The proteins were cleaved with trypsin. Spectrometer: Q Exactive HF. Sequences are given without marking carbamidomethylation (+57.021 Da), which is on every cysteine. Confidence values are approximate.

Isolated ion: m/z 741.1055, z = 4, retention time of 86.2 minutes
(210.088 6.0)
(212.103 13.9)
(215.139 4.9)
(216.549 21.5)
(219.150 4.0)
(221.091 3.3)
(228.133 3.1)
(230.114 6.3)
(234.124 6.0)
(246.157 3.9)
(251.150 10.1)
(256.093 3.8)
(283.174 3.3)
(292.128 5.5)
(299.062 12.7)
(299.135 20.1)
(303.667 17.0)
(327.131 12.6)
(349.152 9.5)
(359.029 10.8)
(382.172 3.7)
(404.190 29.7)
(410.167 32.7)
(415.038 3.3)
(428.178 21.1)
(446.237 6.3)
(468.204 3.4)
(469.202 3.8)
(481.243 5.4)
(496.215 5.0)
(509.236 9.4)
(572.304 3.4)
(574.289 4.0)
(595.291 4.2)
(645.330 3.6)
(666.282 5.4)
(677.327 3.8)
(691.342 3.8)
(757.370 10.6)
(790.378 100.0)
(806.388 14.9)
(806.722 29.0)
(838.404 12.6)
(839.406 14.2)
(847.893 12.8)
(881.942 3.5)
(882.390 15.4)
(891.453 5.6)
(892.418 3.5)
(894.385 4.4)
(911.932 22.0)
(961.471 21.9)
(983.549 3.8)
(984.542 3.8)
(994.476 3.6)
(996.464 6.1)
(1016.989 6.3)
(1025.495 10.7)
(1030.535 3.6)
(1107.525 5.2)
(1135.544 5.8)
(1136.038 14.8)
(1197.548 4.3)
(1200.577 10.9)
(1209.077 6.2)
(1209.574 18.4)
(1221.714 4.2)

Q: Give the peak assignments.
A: 404.190 -> y3 | 666.282 -> y5 | 894.385 -> y7 | 1197.548 -> y10 | 677.327 -> y11++ | 790.378 -> y13++ | 847.893 -> y14++ | 911.932 -> y15++ | 961.471 -> y16++ | 1025.495 -> y17++ | 1135.544 -> y19++ | 757.370 -> y19+++ | 1209.077 -> y20++ | 806.388 -> y20+++ | 839.406 -> y21+++ | 1016.989 -> y17-NH3++ | 1200.577 -> y20-NH3++ | 256.093 -> b3-H2O | 327.131 -> b4-H2O | 428.178 -> b5-H2O | 212.103 -> int(GAT-H2O) | 221.091 -> int(GY) | 228.133 -> int(QV) | 230.114 -> int(GAT) | 292.128 -> int(YQ) | 349.152 -> int(GYQ) | 496.215 -> int(FGYQ) | 806.722 -> y20+++ isotope | 1136.038 -> y19++ isotope

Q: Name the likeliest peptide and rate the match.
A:
#1 ESGATVFGYQVKDPERFGVVEFDNDR (99%)

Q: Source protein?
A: Glucose-1-phosphate thymidylyltransferase (rmlA, P95778), residues 127 to 152.

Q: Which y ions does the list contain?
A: y3, y5, y7, y10, y11, y13, y14, y15, y16, y17, y19, y20 and y21.

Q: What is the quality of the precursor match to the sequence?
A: The theoretical value, m/z 741.1058, yields a relative error of -0.4 ppm.